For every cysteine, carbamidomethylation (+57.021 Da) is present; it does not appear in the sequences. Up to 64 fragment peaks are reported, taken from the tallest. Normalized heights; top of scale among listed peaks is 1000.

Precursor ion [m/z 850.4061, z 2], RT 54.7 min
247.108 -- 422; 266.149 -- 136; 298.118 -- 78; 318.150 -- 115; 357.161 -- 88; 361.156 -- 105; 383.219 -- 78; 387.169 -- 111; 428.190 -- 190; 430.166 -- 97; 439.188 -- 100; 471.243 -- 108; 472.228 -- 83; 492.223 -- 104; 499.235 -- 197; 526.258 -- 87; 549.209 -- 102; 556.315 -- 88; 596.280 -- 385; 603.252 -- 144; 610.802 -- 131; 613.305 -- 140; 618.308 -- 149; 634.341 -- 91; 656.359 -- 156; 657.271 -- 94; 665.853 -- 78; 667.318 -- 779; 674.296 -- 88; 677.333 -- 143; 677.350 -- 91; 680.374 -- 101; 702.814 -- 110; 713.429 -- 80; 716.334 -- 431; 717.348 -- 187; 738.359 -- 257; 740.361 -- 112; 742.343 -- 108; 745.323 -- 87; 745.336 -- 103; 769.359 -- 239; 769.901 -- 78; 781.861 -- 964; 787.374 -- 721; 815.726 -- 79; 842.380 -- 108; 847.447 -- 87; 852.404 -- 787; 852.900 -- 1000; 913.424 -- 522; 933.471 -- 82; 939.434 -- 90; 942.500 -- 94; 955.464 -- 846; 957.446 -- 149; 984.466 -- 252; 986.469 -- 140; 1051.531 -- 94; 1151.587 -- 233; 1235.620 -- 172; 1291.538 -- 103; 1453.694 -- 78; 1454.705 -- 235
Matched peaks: 247.108 y(2) +PM, 318.150 y(3) +A, 549.209 y(5) +CA, 745.336 y(7) +PV, 913.424 y(9) +PA, 984.466 y(10) +A, 361.156 b(3) +LSC, 716.334 b(7), 787.374 b(8) +A, 955.464 b(10) +PA, 1151.587 b(12) +PV, 1453.694 b(15) +CAA, 769.359 b(8)-H2O, 266.149 internal-PAP, 357.161 internal-PVC, 499.235 internal-PVCAA
Candidate peptides: {"LSCIGGQAPAPVCAAPM": "good"}
Elemental formula: C71H118N20O22S3
Calculated monoisotopic mass: 1698.7892 Da
Error: +5.0 ppm
Intensity explained: 34%
Cleavages seen: 7 of 16
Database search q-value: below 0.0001
Protein match: Mucin-5AC (MUC5AC, P98088)
Measured neutral mass: 1698.798 Da
Stretches of unproven order: L1-C3, I4-Q7, P9-A10, P11-V12, C13-A14, P16-M17

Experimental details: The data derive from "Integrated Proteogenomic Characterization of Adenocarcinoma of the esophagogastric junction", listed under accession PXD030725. Organism of origin: Homo sapiens. Experimental condition: material: esophagogastric junction tissue. The digesting enzyme was trypsin. The peptides were measured on autoflex.